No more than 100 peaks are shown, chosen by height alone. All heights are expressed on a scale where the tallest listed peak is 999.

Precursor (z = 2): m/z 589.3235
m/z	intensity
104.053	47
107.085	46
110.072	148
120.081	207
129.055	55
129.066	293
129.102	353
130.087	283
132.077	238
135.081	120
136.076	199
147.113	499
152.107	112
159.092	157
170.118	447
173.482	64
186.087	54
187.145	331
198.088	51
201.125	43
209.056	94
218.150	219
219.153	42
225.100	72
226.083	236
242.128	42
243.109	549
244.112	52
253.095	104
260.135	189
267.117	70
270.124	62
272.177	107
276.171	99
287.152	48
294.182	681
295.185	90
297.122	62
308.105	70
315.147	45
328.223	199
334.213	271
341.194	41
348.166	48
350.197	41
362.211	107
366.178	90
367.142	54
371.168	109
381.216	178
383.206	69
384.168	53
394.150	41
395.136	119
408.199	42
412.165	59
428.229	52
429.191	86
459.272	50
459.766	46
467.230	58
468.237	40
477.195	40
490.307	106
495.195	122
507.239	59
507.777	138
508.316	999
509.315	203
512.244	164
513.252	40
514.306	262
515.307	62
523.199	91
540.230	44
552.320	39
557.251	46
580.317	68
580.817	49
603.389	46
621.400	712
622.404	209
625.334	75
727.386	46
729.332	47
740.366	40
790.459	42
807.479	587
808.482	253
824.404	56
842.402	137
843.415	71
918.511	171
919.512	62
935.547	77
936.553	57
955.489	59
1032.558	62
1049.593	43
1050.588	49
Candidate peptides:
- GANQWIK(hib)FK [90%]
Modifications: hydroxyisobutyrylation on K7; Chemical formula: C56H84N14O14; Error: +2.8 ppm; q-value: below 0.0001; Protein: Pyruvate dehydrogenase E1 component subunit alpha, somatic form, mitochondrial (Pdha1, P35486)
Explained peaks:
120.081: imm(F)
129.066: b2
129.102: y1-H2O
130.087: y1-NH3
147.113: y1
159.092: imm(W)
186.087: internal-AN
225.100: b3-H2O
226.083: b3-NH3
243.109: b3
244.112: b3 M+1
276.171: y2-H2O
287.152: internal-QW-CO
294.182: y2
295.185: y2 M+1
315.147: internal-QW
328.223: internal-IK(hib)
334.213: internal-K(hib)F-CO
362.211: internal-K(hib)F
371.168: b4
428.229: internal-QWI
429.191: internal-NQW
459.766: y6-NH3++
490.307: y3-H2O
508.316: y3
509.315: y3 M+1
514.306: internal-WIK(hib)
515.307: internal-WIK(hib) M+1
540.230: b5-NH3
557.251: b5
580.317: p-H2O++
580.817: p-H2O++ M+1
603.389: y4-H2O
621.400: y4
622.404: y4 M+1
790.459: y5-NH3
807.479: y5
808.482: y5 M+1
918.511: y6-NH3
919.512: y6-NH3 M+1
935.547: y6
936.553: y6 M+1
1032.558: y7-NH3
1049.593: y7
1050.588: y7 M+1

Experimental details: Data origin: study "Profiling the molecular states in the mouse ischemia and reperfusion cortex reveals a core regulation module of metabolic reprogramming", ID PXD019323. The sample was obtained from Mus musculus. Digested with trypsin. Fragment spectra were generated by HCD and measured on Q Exactive Plus.